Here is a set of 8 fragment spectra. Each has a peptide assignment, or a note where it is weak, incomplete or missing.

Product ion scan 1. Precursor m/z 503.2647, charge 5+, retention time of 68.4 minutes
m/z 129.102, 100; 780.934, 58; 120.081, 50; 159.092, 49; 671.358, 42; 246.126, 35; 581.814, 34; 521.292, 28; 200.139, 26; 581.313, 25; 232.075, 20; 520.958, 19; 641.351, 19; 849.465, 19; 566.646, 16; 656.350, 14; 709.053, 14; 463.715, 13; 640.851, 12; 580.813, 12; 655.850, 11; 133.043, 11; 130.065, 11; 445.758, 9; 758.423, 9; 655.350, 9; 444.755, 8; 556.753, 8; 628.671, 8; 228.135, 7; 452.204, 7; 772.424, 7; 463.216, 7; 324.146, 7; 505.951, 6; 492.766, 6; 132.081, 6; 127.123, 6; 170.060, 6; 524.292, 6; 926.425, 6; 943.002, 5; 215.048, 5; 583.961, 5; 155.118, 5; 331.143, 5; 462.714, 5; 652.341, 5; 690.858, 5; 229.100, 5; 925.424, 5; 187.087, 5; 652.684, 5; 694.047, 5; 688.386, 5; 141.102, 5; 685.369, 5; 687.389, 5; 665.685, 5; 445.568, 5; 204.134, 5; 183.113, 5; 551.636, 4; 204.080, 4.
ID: unknown

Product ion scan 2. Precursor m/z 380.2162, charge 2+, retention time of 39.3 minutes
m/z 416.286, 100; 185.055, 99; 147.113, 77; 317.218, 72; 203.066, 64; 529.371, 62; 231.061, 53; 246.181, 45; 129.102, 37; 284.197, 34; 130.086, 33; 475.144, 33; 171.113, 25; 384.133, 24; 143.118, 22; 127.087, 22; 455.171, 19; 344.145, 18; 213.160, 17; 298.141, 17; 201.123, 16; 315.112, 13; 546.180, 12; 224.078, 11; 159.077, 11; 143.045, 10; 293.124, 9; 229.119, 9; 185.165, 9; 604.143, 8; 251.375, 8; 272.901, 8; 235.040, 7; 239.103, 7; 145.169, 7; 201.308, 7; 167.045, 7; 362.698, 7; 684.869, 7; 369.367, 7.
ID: DDLVAVK
P(correct): 85%
Interpreted peaks:
* 416.286 = y4
* 147.113 = y1
* 317.218 = y3
* 203.066 = a2
* 529.371 = y5
* 231.061 = b2
* 246.181 = y2
* 129.102 = y1-H2O
* 284.197 = internal LVA
* 130.086 = y1-NH3
* 171.113 = internal VA
* 143.118 = internal VA-CO
* 344.145 = b3
* 213.160 = internal LV
* 201.123 = internal DL-CO
* 229.119 = internal DL
* 185.165 = internal LV-CO

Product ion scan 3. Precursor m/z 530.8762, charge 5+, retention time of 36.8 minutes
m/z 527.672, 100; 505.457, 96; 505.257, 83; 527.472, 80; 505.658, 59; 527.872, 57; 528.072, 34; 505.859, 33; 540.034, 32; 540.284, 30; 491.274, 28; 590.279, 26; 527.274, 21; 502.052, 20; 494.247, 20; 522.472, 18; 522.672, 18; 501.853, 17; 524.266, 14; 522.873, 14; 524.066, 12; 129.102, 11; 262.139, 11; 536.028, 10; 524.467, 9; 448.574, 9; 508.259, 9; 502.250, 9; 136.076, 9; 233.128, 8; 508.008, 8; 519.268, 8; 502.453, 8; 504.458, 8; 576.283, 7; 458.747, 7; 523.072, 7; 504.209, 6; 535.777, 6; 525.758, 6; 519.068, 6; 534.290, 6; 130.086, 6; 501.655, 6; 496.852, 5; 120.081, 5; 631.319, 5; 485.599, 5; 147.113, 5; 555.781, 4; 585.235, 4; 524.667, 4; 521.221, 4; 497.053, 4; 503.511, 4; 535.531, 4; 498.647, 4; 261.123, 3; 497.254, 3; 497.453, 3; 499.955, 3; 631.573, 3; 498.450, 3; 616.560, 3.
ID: no reliable match

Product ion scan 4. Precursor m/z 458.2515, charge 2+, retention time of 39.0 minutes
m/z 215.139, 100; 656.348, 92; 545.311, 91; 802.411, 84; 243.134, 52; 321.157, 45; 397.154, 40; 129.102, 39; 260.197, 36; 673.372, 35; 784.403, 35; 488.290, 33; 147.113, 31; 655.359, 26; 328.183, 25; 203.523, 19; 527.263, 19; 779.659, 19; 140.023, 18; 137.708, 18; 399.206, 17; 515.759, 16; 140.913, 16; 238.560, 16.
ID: IEQGPMLK
P(correct): 98%
Interpreted peaks:
* 215.139 = a2
* 656.348 = y6-NH3
* 545.311 = y5
* 802.411 = y7
* 243.134 = b2
* 129.102 = y1-H2O
* 260.197 = y2
* 673.372 = y6
* 784.403 = y7-H2O
* 488.290 = y4
* 147.113 = y1
* 399.206 = internal GPML

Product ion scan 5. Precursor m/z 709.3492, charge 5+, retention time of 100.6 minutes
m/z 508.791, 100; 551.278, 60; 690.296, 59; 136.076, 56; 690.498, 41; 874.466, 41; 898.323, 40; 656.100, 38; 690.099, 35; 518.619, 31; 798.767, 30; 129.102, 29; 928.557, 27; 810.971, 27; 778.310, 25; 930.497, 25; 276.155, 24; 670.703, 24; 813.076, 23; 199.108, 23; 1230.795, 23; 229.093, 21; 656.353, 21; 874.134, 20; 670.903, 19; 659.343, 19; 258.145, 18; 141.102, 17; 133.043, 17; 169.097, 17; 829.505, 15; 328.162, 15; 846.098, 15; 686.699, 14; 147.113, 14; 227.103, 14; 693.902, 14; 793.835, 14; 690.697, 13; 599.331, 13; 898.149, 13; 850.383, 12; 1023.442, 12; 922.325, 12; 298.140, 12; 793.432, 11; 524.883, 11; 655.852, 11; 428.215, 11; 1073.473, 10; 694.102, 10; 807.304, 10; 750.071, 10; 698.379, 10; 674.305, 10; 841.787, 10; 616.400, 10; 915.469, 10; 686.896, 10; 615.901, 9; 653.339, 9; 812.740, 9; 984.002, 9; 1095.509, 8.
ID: unassigned

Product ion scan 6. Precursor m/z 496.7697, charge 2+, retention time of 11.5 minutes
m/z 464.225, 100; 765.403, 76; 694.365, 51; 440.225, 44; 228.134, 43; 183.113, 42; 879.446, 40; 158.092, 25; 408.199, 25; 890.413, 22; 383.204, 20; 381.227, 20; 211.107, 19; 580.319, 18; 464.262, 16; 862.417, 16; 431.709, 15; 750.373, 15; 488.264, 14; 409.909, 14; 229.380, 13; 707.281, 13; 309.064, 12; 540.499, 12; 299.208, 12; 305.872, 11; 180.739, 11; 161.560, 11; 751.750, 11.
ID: no confident match

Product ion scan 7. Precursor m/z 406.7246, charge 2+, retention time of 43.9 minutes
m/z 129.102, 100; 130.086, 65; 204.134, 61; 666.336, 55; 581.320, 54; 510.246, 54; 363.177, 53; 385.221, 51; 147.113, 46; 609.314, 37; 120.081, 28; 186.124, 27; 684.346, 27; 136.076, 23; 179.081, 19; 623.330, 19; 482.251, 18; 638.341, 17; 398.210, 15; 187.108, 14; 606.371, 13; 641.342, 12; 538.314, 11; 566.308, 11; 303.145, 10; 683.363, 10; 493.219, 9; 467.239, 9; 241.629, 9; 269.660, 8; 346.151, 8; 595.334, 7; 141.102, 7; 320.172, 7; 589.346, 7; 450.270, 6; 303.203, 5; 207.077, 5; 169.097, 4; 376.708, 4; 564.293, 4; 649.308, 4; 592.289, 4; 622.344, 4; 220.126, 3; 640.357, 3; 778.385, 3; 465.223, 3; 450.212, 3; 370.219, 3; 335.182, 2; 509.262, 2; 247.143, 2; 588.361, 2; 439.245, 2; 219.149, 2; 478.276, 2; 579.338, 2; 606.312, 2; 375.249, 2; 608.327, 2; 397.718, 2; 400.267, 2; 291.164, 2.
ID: KMSYVGK
P(correct): 25%
Interpreted peaks:
* 129.102 = y1-H2O
* 130.086 = y1-NH3
* 204.134 = y2
* 666.336 = b6
* 581.320 = a5
* 510.246 = b4
* 147.113 = y1
* 609.314 = b5
* 684.346 = y6
* 136.076 = Y immonium
* 482.251 = a4
* 638.341 = a6
* 398.210 = p-NH3^2
* 187.108 = y2-NH3
* 493.219 = b4-NH3
* 303.203 = y3
* 649.308 = b6-NH3
* 592.289 = b5-NH3
* 397.718 = p-H2O^2

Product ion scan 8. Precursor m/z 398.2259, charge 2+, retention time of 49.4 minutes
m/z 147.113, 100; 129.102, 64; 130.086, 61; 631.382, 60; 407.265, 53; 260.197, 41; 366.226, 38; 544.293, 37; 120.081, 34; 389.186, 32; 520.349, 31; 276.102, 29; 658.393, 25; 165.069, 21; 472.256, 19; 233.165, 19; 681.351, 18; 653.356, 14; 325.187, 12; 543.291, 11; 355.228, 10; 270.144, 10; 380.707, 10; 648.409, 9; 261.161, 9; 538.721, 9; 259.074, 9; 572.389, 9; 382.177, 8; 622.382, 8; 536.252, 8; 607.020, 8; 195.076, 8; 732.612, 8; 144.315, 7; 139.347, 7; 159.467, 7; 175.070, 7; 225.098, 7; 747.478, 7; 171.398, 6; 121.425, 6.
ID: MSGLFLK
P(correct): 55%
Interpreted peaks:
* 147.113 = y1
* 129.102 = y1-H2O
* 130.086 = y1-NH3
* 407.265 = y3
* 260.197 = y2
* 120.081 = F immonium
* 389.186 = b4
* 520.349 = y4
* 276.102 = b3
* 233.165 = internal LF-CO
* 261.161 = internal LF
* 536.252 = b5

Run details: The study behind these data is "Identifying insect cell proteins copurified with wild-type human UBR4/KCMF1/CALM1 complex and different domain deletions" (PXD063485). Species of origin: Trichoplusia ni. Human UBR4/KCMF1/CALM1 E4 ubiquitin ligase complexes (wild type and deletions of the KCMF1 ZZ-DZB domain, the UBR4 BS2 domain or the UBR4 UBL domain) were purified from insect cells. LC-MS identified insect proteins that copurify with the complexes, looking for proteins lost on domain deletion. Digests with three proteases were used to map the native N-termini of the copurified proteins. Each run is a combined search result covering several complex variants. Protease used: trypsin. Mass spectrometer Orbitrap Exploris 480, fragmentation HCD.